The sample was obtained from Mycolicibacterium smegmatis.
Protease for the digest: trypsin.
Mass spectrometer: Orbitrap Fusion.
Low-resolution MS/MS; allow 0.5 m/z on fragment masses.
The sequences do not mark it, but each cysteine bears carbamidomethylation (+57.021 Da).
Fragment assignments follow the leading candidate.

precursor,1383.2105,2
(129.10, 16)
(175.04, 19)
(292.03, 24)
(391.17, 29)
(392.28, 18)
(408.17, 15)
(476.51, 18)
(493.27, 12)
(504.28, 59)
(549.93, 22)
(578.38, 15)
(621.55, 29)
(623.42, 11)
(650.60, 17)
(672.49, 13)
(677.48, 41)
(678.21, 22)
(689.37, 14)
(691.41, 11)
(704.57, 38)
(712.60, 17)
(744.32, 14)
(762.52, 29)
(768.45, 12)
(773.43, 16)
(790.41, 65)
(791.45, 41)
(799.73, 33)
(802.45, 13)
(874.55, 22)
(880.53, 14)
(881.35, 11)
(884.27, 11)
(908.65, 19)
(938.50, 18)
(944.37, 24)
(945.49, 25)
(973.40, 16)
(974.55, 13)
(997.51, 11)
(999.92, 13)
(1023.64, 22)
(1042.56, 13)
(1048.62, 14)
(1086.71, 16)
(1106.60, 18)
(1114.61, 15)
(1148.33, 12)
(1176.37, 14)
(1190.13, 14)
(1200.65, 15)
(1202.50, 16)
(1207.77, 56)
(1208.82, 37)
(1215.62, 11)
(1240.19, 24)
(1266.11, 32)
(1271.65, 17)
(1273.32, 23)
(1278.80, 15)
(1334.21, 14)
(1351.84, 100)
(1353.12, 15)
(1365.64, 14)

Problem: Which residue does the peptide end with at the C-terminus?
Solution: K, that is, lysine.

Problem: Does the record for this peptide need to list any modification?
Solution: Yes - oxidation on M22.

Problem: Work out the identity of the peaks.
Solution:
493.27 y5
621.55 y6 +Q
768.45 y7 +M(+15.99)
938.50 y9 +GL
1207.77 y12 +PTA
1278.80 y13 +A
1365.64 y14 +S
1240.19 y25^2+
578.38 b6
677.48 b7 +V
790.41 b8 +L
1200.65 b12
1271.65 b13 +A
129.10 y1-H2O
773.43 b8-NH3
762.52 a8
791.45 b8 13C
1208.82 y12 13C

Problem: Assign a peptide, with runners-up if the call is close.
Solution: TGKPGHVLPAEIAESAPTAGLM(+15.99)QTSSAK (very high)

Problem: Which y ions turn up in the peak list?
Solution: y5, y6, y7, y9, y12, y13, y14 and y25.